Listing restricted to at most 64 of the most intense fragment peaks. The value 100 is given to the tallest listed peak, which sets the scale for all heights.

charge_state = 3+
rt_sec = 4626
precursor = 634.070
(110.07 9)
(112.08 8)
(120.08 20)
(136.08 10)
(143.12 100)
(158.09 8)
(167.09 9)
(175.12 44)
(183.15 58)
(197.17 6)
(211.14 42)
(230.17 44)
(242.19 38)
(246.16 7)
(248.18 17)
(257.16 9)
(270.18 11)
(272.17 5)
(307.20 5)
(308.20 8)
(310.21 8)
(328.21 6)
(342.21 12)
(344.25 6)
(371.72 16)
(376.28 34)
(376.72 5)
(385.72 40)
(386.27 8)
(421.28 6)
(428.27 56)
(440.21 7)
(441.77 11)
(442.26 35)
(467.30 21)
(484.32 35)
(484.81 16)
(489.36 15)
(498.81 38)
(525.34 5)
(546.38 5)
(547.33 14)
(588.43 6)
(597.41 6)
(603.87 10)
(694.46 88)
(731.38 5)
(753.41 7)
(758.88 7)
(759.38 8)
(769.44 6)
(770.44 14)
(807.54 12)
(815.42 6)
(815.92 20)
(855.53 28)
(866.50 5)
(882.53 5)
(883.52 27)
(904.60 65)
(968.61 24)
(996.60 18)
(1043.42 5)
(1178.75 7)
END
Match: (+229.16)-RPAESLLPLPLPLVR [99%]
Share of listed intensity explained: 60%
Backbone bonds with an ion: 10 of 14
Organism: Synechococcus elongatus
Peak labels:
158.09,y1-NH3
175.12,y1
183.15,internal LP-CO
211.14,internal LP
230.17,whole tag
257.16,y2-NH3
308.20,internal PLP
310.21,internal PLV
342.21,b4++
376.72,b5-H2O++
385.72,b5++
386.27,b1
421.28,internal LPLP
442.26,b6++
467.30,y4-NH3
484.32,y4
498.81,b7++
547.33,b8++
597.41,y5
603.87,b9++
694.46,y6
753.41,b5-NH3
770.44,b5
807.54,y7
855.53,a6
866.50,b6-NH3
883.52,b6
904.60,y8
968.61,a7
996.60,b7

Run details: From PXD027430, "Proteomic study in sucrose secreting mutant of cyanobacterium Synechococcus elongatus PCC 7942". Sample species: Synechococcus elongatus PCC 7942 = FACHB-805. Protein pellets digested with trypsin in ammonium bicarbonate/trifluoroethanol after TCEP/iodoacetamide; C18 StageTip cleanup; TMT labelling, pooled, SepPak cleanup; nanoLC C18 125 min gradient; Q Exactive HF-X, top-10 HCD. Recorded for this sample: strain: PCC 7942. Proteolysis: trypsin.